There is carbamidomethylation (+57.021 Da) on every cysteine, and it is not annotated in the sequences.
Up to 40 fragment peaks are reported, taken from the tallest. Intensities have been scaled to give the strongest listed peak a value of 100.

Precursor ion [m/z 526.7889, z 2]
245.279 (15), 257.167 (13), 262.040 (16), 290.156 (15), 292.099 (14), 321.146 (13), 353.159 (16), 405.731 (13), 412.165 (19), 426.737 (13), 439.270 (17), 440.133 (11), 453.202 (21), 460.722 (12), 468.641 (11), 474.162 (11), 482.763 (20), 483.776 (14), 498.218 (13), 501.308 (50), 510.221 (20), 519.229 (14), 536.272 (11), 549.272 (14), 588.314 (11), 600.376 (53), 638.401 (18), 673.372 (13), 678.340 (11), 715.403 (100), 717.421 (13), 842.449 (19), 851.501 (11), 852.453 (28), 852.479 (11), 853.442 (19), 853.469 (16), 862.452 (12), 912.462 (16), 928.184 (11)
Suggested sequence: SIHDVIAAAR, probability 0.90
Monoisotopic mass: 1051.5774 Da
Observed mass: 1051.563 Da
Stretches of unproven order: S1-I2, I6-R10
Peak identities: 426.737 y8^2 | 453.202 b4 | 501.308 y5 | 600.376 y6 | 715.403 y7 | 852.479 y8

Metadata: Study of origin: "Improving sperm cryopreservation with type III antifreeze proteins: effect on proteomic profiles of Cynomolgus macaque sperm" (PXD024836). The sample: organism: Macaca fascicularis; material: sperm. The protease here was trypsin. The instrument in this experiment was timsTOF Pro.